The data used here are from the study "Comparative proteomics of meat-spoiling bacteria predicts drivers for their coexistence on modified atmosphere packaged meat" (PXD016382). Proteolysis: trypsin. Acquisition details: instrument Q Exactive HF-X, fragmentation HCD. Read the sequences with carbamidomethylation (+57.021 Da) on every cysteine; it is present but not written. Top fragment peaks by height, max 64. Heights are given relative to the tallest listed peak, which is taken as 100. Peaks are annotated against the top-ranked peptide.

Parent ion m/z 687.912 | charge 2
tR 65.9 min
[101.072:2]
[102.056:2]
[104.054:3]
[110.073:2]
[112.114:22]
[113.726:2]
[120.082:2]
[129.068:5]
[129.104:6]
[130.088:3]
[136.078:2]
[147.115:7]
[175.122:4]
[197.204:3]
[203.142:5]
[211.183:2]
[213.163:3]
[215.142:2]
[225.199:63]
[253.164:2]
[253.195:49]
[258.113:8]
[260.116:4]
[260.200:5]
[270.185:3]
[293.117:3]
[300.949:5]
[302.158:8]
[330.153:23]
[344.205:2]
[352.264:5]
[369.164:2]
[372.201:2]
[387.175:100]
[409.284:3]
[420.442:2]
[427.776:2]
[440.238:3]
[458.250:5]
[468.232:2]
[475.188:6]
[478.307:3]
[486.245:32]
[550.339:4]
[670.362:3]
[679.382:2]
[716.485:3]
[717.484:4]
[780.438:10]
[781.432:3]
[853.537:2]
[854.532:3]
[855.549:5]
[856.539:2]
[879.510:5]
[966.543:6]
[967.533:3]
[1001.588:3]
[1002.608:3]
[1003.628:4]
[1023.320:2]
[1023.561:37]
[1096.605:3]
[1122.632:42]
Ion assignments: 175.122 = y_1+ +R, 550.339 = y_4+ +YVI, 679.382 = y_5+ +E, 780.438 = y_6+ +T, 879.510 = y_7+ +V, 966.543 = y_8+ +S, 1023.561 = y_9+ +G, 1122.632 = y_10+ +V, 253.195 = b_2+ +(+26)-LL, 352.264 = b_3+ +V, 409.284 = b_4+ +G, 478.307 = b_5-H2O+, 112.114 = a_1+, 225.199 = a_2+, 213.163 = LV internal, 270.185 = LVG internal, 293.117 = EY internal, 102.056 = E immonium, 136.078 = Y immonium
Rank 1: (+26)-LLVGSVTEYVIR
Confidence: 0.75
Lower-ranked matches: none found